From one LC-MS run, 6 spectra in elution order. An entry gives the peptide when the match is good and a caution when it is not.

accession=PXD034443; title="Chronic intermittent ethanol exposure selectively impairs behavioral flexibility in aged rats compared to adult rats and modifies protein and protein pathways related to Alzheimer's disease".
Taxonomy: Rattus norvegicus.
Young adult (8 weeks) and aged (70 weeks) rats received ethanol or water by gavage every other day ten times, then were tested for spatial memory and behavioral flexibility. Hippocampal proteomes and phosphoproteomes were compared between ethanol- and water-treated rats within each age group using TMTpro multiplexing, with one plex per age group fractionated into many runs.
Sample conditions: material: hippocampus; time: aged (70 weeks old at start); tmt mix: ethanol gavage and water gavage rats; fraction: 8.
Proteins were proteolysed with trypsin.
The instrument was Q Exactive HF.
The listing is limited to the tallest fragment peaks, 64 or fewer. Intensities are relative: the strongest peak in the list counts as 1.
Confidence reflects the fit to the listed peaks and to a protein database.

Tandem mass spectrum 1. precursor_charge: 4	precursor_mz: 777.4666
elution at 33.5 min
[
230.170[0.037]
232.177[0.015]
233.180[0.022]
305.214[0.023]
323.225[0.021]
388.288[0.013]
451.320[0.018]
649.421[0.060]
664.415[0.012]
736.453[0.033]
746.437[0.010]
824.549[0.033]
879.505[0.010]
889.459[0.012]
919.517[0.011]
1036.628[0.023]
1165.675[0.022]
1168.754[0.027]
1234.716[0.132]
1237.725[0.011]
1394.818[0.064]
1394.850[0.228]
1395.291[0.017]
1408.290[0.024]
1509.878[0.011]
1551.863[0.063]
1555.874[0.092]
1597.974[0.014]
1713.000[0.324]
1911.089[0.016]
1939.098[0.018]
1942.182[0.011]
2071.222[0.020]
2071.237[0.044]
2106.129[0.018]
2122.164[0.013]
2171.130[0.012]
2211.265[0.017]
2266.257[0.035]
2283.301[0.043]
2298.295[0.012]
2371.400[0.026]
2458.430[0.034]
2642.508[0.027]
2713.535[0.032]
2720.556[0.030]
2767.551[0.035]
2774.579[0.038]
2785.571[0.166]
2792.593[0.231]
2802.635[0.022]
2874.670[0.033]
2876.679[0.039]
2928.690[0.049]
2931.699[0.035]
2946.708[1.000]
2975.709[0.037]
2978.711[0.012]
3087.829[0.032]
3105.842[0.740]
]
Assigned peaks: 451.32 -> y_1 +K(tmtpro); 649.42 -> y_3 +PT; 736.45 -> y_4 +S; 1168.75 -> y_5 +K(tmtpro); 1394.85 -> y_7 +PE; 1509.88 -> y_8 +D; 1942.18 -> y_9 +K(tmtpro); 2071.22 -> y_10 +E; 2283.30 -> y_12 +PD; 824.55 -> b_2 +(tmtpro)-SK(tmtpro); 1036.63 -> b_4 +PD; 1165.68 -> b_5 +E; 1597.97 -> b_6 +K(tmtpro); 1713.00 -> b_7 +D; 1939.10 -> b_9 +PE; 2371.40 -> b_10 +K(tmtpro); 2458.43 -> b_11 +S; 746.44 -> y_8-H2O++; 2266.26 -> y_12-NH3; 1911.09 -> a_9; 889.46 -> internal-PDEK(tmtpro)D; 305.21 -> whole tag
Best candidate: (tmtpro)-SK(tmtpro)PDEK(tmtpro)DPEK(tmtpro)SPTK(tmtpro)
Confidence in the match: almost certain

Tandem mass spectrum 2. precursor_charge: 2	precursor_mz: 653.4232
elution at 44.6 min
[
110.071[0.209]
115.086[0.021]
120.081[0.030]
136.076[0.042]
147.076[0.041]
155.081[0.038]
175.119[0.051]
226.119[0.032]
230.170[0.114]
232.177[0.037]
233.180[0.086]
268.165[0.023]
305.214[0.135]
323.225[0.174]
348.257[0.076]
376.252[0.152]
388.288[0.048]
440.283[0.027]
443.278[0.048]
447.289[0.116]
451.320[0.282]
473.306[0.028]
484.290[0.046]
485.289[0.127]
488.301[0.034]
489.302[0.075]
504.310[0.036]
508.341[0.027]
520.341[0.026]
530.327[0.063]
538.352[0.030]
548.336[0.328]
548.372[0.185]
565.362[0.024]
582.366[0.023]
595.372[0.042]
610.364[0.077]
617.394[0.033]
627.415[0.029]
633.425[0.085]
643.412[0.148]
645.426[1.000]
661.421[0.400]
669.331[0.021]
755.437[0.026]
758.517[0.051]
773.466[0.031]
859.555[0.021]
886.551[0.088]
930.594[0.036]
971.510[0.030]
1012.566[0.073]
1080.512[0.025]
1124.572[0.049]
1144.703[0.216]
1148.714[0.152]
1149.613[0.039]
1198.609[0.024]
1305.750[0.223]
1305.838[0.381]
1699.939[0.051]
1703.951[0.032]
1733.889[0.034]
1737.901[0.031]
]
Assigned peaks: 451.32 -> y_1 +K(tmtpro); 548.37 -> y_2 +P; 645.43 -> y_3 +P; 758.52 -> y_4 +L; 859.56 -> y_5 +T; 930.59 -> y_6 +A; 376.25 -> b_1 +(tmtpro)-A; 447.29 -> b_2 +A; 548.34 -> b_3 +T; 661.42 -> b_4 +L; 627.42 -> y_3-H2O; 530.33 -> b_3-H2O; 643.41 -> b_4-H2O; 348.26 -> a_1; 520.34 -> a_3; 633.43 -> a_4; 1305.84 -> parent; 305.21 -> whole tag
Best candidate: (tmtpro)-AATLPPK(tmtpro)
Confidence in the match: almost certain

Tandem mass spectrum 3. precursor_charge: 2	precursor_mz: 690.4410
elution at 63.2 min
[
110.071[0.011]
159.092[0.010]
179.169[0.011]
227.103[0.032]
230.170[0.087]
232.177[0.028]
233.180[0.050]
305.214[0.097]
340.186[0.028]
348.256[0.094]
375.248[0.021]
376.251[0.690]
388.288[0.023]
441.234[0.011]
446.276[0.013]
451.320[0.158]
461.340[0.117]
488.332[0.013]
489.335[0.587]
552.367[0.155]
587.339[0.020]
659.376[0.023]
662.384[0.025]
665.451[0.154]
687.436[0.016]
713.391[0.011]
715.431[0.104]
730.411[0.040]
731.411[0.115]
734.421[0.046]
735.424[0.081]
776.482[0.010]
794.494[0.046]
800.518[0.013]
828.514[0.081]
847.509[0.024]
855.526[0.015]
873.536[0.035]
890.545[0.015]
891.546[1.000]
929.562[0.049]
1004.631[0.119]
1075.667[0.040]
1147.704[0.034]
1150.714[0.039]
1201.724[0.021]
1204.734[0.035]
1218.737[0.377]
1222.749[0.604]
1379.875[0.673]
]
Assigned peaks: 451.32 -> y_1 +K(tmtpro); 552.37 -> y_2 +T; 665.45 -> y_3 +L; 794.49 -> y_4 +E; 891.55 -> y_5 +P; 446.28 -> y_5++; 1004.63 -> y_6 +I; 376.25 -> b_1 +(tmtpro)-A; 489.34 -> b_2 +I; 715.43 -> b_4 +PE; 828.51 -> b_5 +L; 929.56 -> b_6 +T; 776.48 -> y_4-H2O; 873.54 -> y_5-H2O; 348.26 -> a_1; 461.34 -> a_2; 687.44 -> a_4; 800.52 -> a_5; 1379.88 -> parent; 227.10 -> internal-PE; 340.19 -> internal-IPE; 441.23 -> internal-PELT; 305.21 -> whole tag
Best candidate: (tmtpro)-AIPELTK(tmtpro)
Confidence in the match: about even
Alternative assignments: (tmtpro)-ALPELTK(tmtpro) (about even)

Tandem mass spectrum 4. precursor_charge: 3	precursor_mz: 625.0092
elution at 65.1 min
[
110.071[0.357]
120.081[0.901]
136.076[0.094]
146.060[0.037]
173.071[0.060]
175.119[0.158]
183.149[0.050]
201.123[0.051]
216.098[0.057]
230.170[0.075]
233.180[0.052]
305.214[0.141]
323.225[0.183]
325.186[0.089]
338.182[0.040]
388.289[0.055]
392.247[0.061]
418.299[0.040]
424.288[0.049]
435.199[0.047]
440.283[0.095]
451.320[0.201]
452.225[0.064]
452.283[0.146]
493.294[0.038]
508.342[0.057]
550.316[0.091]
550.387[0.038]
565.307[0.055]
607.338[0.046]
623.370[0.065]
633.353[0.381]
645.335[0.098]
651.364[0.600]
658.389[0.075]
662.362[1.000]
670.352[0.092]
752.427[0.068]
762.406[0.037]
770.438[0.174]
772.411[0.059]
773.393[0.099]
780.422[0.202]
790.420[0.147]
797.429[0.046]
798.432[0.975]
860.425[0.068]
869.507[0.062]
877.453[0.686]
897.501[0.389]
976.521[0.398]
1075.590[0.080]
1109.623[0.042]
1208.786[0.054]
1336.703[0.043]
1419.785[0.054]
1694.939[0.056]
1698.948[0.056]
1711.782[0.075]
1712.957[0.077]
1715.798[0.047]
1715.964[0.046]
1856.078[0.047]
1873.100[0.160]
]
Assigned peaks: 175.12 -> y_1 +R; 338.18 -> y_2 +Y; 452.23 -> y_3 +N; 565.31 -> y_4 +L; 662.36 -> y_5 +P; 790.42 -> y_6 +Q; 877.45 -> y_7 +S; 976.52 -> y_8 +V; 1075.59 -> y_9 +V; 392.25 -> b_1 +(tmtpro)-S; 493.29 -> b_2 +T; 550.32 -> b_3 +G; 651.36 -> b_4 +T; 798.43 -> b_5 +F; 897.50 -> b_6 +V; 435.20 -> y_3-NH3; 645.34 -> y_5-NH3; 773.39 -> y_6-NH3; 860.43 -> y_7-NH3; 633.35 -> b_4-H2O; 780.42 -> b_5-H2O; 623.37 -> a_4; 770.44 -> a_5; 869.51 -> a_6; 216.10 -> internal-SQ; 325.19 -> internal-PLN; 120.08 -> imm. F; 136.08 -> imm. Y; 305.21 -> whole tag
Best candidate: (tmtpro)-STGTFVVSQPLNYR
Confidence in the match: almost certain

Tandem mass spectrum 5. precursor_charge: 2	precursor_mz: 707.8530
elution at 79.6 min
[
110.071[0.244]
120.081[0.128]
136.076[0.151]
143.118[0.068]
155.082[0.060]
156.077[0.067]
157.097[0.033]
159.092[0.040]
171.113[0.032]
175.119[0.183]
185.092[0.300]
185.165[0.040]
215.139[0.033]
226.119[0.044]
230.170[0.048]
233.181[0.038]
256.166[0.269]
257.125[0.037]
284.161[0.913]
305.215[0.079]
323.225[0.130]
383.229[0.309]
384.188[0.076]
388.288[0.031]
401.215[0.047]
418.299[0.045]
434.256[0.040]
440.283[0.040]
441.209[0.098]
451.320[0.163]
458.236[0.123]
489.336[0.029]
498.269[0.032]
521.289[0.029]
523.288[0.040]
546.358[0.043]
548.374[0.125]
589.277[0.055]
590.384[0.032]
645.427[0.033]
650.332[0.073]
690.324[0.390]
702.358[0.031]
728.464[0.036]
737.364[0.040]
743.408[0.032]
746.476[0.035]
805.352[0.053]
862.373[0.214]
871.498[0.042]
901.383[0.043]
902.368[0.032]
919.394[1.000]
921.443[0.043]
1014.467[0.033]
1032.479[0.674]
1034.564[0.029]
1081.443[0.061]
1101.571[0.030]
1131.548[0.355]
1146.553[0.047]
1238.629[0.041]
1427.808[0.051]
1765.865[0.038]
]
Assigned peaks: 175.12 -> y_1 +R; 401.22 -> y_3 +PE; 458.24 -> y_4 +G; 589.28 -> y_5 +M; 690.32 -> y_6 +T; 805.35 -> y_7 +D; 862.37 -> y_8 +G; 919.39 -> y_9 +G; 1032.48 -> y_10 +L; 1131.55 -> y_11 +V; 185.09 -> b_2 +(ac)-AA; 284.16 -> b_3 +V; 383.23 -> b_4 +V; 384.19 -> y_3-NH3; 441.21 -> y_4-NH3; 901.38 -> y_9-H2O; 902.37 -> y_9-NH3; 1014.47 -> y_10-H2O; 157.10 -> a_2; 256.17 -> a_3; 143.12 -> internal-AV-CO; 155.08 -> internal-GP; 171.11 -> internal-AV
Best candidate: (ac)-AAVVLGGDTMGPER
Confidence in the match: almost certain

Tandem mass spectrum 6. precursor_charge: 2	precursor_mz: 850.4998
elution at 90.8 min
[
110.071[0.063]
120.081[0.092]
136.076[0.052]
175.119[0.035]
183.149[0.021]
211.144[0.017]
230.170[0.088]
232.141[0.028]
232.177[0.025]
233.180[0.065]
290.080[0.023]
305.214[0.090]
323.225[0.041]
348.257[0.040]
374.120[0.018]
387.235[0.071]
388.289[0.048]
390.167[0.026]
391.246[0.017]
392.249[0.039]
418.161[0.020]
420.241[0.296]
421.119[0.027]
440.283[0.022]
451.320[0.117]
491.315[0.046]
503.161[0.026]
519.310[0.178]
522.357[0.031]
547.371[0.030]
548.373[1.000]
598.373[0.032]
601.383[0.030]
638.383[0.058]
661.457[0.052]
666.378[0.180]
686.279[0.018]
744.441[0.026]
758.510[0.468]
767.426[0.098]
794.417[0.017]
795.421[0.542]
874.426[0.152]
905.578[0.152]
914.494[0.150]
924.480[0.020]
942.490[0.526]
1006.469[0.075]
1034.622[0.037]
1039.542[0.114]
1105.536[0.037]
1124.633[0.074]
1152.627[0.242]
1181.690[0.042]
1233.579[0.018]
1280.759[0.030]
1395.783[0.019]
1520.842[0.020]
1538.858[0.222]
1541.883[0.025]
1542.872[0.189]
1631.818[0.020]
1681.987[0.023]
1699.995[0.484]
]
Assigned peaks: 451.32 -> y_1 +K(tmtpro); 548.37 -> y_2 +P; 661.46 -> y_3 +L; 758.51 -> y_4 +P; 905.58 -> y_5 +F; 1034.62 -> y_6 +E; 1181.69 -> y_7 +F; 1280.76 -> y_8 +V; 420.24 -> b_1 +(tmtpro)-D; 519.31 -> b_2 +V; 666.38 -> b_3 +F; 795.42 -> b_4 +E; 942.49 -> b_5 +F; 1039.54 -> b_6 +P; 1152.63 -> b_7 +L; 924.48 -> b_5-H2O; 392.25 -> a_1; 491.32 -> a_2; 638.38 -> a_3; 767.43 -> a_4; 914.49 -> a_5; 1124.63 -> a_7; 1700.00 -> parent; 183.15 -> internal-PL-CO; 211.14 -> internal-PL; 120.08 -> imm. F; 305.21 -> whole tag
Best candidate: (tmtpro)-DVFEFPLPK(tmtpro)
Confidence in the match: almost certain